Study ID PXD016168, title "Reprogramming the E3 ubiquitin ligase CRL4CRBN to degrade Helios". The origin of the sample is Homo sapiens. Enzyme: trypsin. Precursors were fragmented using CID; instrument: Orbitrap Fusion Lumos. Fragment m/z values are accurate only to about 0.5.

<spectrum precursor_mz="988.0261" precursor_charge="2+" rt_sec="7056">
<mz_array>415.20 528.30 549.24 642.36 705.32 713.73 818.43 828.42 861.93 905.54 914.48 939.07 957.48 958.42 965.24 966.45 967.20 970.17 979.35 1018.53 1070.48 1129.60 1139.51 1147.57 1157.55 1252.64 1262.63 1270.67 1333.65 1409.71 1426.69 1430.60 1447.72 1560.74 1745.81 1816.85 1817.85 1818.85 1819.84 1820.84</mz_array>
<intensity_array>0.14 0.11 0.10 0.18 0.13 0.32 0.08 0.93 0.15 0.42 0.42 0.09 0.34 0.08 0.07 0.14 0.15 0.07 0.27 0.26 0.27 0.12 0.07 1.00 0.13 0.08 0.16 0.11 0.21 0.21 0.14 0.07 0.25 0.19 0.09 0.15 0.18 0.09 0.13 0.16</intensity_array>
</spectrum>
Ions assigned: [(549.24, "y5"), (705.32, "y6"), (818.43, "y7"), (905.54, "y8"), (1018.53, "y9"), (1147.57, "y10"), (1262.63, "y11"), (1333.65, "y12"), (1447.72, "y13"), (1560.74, "y14"), (415.20, "b2"), (528.30, "b3"), (642.36, "b4"), (828.42, "b6"), (957.48, "b7"), (1070.48, "b8"), (1157.55, "b9"), (1270.67, "b10"), (1426.69, "b11"), (713.73, "b11++"), (861.93, "b14++"), (1430.60, "y13-NH3"), (1139.51, "b9-H2O"), (1252.64, "b10-H2O"), (1409.71, "b11-NH3"), (1129.60, "y10-H2O or a9"), (958.42, "b7 isotope")]
Possible identities:
* [TMT6plex]-GQLNADEISLRPAQSF, very strong, 99%
Mods: a TMT 6/10/11-plex tag on the N-terminus; Molecular formula: C83[13C]4H140N23[15N]O28; Error: +0.2 ppm; Intensity explained: 76%; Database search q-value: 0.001; Protein's organism: Homo sapiens; Stretches of unproven order: G1-Q2, P12-Q14, S15-F16